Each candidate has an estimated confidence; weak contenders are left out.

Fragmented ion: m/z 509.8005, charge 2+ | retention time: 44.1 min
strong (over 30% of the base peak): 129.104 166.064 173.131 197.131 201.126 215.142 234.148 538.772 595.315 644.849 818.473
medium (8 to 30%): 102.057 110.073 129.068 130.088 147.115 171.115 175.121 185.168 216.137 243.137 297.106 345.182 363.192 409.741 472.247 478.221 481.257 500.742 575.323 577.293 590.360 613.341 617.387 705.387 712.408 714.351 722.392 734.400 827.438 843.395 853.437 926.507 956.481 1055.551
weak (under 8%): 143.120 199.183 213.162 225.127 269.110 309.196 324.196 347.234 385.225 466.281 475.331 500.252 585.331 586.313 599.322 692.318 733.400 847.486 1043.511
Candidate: SLLDDKLSK, very strong
Mods: none; Calculated mass: 1017.5706 Da; From protein: Quaternary amine transport ATP-binding protein (opuAA, A0A1D2KA31); Location: 22-30; Species: Brochothrix thermosphacta; Termini: one end was not made by the enzyme; Residues whose order the peaks leave open: none
What each peak is: {"129.104": "y1-H2O", "130.088": "y1-NH3", "147.115": "y1", "173.131": "a2", "201.126": "b2", "216.137": "y2-H2O", "234.148": "y2", "347.234": "y3", "409.741": "y7++", "466.281": "y8++", "472.247": "internal-LDDK", "475.331": "y4", "590.360": "y5", "705.387": "y6", "818.473": "y7"}

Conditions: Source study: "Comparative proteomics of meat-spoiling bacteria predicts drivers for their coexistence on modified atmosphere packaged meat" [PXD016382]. Sample conditions: material: bacterial cells; medium: meat simulation medium; time: exponential growth phase. Digestion protease: trypsin. Instrument: Q Exactive HF-X; fragmentation: HCD.